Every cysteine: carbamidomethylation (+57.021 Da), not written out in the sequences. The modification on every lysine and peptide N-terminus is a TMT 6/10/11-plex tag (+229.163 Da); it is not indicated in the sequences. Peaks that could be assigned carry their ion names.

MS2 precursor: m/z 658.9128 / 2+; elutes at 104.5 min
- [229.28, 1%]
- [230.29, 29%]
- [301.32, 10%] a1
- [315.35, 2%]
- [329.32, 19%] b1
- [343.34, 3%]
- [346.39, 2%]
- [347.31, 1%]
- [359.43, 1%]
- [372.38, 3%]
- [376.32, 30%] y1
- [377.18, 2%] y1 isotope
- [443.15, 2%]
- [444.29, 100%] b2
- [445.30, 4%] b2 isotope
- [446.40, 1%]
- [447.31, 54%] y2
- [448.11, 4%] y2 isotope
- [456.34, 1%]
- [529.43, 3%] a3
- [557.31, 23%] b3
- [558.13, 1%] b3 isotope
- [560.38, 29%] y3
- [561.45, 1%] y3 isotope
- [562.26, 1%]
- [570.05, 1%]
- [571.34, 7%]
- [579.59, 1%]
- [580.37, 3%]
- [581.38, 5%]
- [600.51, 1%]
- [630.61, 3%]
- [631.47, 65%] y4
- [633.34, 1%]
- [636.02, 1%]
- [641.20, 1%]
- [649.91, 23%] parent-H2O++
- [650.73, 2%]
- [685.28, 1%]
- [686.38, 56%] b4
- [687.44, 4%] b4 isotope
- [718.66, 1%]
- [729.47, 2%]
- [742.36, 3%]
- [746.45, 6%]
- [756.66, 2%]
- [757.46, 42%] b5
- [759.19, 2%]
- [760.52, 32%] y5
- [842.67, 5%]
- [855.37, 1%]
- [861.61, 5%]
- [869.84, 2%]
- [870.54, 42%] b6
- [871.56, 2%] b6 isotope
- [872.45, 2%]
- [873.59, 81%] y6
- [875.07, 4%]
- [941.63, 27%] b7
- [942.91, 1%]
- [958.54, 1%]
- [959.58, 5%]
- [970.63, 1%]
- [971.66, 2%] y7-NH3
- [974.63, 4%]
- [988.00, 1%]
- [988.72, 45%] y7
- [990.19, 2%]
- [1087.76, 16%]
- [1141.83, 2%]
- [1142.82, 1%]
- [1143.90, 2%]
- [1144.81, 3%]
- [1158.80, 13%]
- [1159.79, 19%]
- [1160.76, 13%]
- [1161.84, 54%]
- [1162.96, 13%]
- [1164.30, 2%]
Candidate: VDLEAIAK
Confidence: 0.99
Precursor mass error: -0.5 ppm | Explained intensity: 73% | Bonds covered: 7 of 7 | From protein: Cell division control protein 48 E (PAPYR_6990, A0ABQ8UE22) | Location: 460-467 | Residues whose order the peaks leave open: none

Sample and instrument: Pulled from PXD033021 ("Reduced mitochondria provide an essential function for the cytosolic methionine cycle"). The sample originates from Paratrimastix pyriformis. Experimental condition: material: cells; tmt channels: differential centrifugation subcellular fractions (LOPIT). Cleavage enzyme: trypsin. Run on Orbitrap Fusion, fragmented with CID. Fragment m/z values are accurate only to about 0.5.